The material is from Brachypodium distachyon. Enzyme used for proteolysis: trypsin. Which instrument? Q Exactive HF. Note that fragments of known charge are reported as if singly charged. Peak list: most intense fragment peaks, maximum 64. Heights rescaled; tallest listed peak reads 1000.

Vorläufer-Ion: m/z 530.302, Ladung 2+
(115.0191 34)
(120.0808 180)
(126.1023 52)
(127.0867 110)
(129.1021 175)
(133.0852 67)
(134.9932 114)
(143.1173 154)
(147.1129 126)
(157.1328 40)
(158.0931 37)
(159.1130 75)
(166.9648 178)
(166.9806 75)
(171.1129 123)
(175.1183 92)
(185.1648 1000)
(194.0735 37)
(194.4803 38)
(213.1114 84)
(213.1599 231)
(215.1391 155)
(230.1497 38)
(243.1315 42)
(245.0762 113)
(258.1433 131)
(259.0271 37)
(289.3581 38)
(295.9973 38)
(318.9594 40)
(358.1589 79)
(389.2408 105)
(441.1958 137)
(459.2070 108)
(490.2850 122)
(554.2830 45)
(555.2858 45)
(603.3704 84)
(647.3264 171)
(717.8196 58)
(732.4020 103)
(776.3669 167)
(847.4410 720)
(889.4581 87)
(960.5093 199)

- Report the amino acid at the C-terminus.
  Residue: lysine (K).

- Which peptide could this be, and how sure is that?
  VLDELEITK
Reliability: confident

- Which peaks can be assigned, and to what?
  147.1129	y(1)
490.2850	y(4)
603.3704	y(5)
847.4410	y(7)
213.1599	b(2)
129.1021	y(1)-H2O
230.1497	y(2)-H2O
185.1648	a(2)
215.1391	int IT
243.1315	int EL
245.0762	int DE
358.1589	int LDE

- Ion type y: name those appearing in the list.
  y1, y4, y5 and y7.

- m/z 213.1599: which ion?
  m/z: 213.1599 | Ion: b(2) | Description: the first 2 residues (VL), charge 1+

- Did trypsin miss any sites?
  Zero missed sites.

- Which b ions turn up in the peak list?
  b2.